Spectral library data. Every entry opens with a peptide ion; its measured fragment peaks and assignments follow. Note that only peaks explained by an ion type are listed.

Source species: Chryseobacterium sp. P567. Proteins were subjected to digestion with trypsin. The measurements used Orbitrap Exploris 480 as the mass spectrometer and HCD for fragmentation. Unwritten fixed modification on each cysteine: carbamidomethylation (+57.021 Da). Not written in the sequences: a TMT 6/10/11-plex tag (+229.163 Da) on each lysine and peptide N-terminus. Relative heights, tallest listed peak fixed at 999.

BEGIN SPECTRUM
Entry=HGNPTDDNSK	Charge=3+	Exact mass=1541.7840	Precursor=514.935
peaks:
- 171.113 | 144 int PT-28
- 181.097 | 59 int PT-18
- 184.118 | 24 b1(2+)
- 199.108 | 52 int PT
- 230.170 | 400 tag ion
- 269.651 | 340 b3(2+)
- 296.125 | 53 int PTD-18
- 314.135 | 48 int PTD
- 318.177 | 82 b4(2+)
- 339.235 | 41 a1
- 359.696 | 61 b5-18(2+)
- 360.188 | 38 b5-17(2+)
- 367.229 | 130 b1
- 368.702 | 33 b5(2+)
- 376.276 | 235 y1
- 417.703 | 25 b6-17(2+)
- 424.251 | 135 b2
- 429.161 | 53 int PTDD
- 463.308 | 309 y2
- 483.728 | 23 b7(2+)
- 494.743 | 27 y7-17(2+)
- 503.256 | 46 y7(2+)
- 510.299 | 169 a3
- 520.283 | 22 b3-18
- 538.294 | 999 b3
- 543.205 | 23 int PTDDN
- 560.324 | 54 y3-17
- 577.351 | 202 y3
- 674.368 | 21 y4-18
- 675.350 | 54 y4-17
- 692.378 | 182 y4
- 789.391 | 54 y5-18
- 790.377 | 120 y5-17
- 807.404 | 301 y5
- 851.423 | 26 b6
- 890.441 | 29 y6-18
- 891.426 | 36 y6-17
- 908.450 | 55 y6
- 966.447 | 26 b7
END SPECTRUM
Confidence: high, 99%